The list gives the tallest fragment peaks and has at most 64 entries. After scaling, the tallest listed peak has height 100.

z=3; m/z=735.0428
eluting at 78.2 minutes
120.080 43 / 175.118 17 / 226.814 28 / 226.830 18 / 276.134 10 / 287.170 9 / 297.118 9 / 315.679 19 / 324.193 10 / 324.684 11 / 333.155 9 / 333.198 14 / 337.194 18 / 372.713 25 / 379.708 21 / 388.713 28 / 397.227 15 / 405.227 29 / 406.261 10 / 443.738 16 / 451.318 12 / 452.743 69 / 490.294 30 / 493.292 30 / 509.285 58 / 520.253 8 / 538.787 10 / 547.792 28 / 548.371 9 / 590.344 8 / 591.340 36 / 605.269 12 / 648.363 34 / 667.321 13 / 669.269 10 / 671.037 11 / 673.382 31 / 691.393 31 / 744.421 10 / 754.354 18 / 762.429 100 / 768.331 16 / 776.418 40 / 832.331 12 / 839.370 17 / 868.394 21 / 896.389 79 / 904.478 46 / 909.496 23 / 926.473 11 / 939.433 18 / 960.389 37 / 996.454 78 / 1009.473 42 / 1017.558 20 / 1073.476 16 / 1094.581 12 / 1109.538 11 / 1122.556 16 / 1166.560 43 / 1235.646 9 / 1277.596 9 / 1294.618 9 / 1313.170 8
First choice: [TMTpro]-TSPTAFQGLGANSFDMVR
Chance of being right: 99%
Lower-ranked matches: none in contention
Monoisotopic mass: 2202.1064 Da
Precursor error: +0.1 ppm
Intensity explained: 38%
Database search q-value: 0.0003
From protein: 3-deoxy-7-phosphoheptalonate synthase/chorismate mutase (aroAG, Q6MHQ5)
Observed mass: 2202.107 Da
Order not shown by the fragments: M16-V17
Annotation: 120.080 (Imm-F) | 175.118 (y1) | 333.155 (internal FQG) | 405.227 (y3) | 406.261 (b1) | 493.292 (b2) | 520.253 (y4) | 590.344 (b3) | 667.321 (y5) | 673.382 (b4-H2O) | 691.393 (b4) | 744.421 (b5-H2O) | 754.354 (y6) | 762.429 (b5) | 868.394 (y7) | 909.496 (b6) | 939.433 (y8) | 996.454 (y9) | 1094.581 (b8) | 1109.538 (y10) | 1166.560 (y11) | 1277.596 (y12-NH3) | 1294.618 (y12)

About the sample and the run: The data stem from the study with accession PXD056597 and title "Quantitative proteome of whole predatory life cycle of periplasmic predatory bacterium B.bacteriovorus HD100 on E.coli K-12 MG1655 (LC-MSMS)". This one is from Bdellovibrio bacteriovorus HD100. Sample conditions: strain: HD100 and K-12 MG1655; material: cell pellet; genotype: wild type; medium: Ca/HEPES buffer. The peptides come from proteins digested with trypsin. The experiment used Orbitrap Fusion Lumos as its mass spectrometer.